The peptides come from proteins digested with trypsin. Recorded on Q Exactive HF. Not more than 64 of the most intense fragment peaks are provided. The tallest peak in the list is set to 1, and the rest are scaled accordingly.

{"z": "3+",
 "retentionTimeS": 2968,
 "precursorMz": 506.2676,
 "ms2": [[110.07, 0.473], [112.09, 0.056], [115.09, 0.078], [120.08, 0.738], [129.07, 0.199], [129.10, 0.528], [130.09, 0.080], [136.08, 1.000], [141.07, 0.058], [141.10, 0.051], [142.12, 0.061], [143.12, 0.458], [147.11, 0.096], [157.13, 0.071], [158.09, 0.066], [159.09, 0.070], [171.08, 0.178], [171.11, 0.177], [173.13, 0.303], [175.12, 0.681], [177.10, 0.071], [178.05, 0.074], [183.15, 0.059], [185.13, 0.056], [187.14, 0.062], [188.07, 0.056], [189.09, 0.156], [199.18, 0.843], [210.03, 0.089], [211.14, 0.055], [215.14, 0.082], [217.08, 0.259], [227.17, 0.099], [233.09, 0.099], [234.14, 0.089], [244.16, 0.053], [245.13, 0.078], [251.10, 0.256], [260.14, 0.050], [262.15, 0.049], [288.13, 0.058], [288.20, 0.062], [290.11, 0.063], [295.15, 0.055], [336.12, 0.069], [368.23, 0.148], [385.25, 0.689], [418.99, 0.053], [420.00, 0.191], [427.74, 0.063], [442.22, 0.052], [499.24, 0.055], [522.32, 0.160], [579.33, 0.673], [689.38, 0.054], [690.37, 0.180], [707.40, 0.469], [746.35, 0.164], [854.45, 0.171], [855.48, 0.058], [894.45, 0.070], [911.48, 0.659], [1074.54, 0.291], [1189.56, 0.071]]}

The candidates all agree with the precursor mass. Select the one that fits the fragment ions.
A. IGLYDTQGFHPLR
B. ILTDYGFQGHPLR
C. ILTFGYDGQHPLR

Answer: B, ILTDYGFQGHPLR. b and y ions with a match: 7 for A, 12 for B and 7 for C.

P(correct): 0.99
Fragment ions: 175.12 (y1) | 288.20 (y2) | 385.25 (y3) | 522.32 (y4) | 579.33 (y5) | 707.40 (y6) | 854.45 (y7) | 427.74 (y7 2+) | 911.48 (y8) | 1074.54 (y9) | 1189.56 (y10) | 227.17 (b2) | 158.09 (y1-NH3) | 368.23 (y3-NH3) | 690.37 (y6-NH3) | 894.45 (y8-NH3) | 199.18 (a2) | 183.15 (internal PL-CO) | 187.14 (internal LT-CO) | 189.09 (internal TD-CO) | 211.14 (internal PL) | 215.14 (internal LT) | 217.08 (internal TD) | 336.12 (internal DYG) | 110.07 (immonium H) | 112.09 (immonium R-NH3) | 120.08 (immonium F) | 136.08 (immonium Y)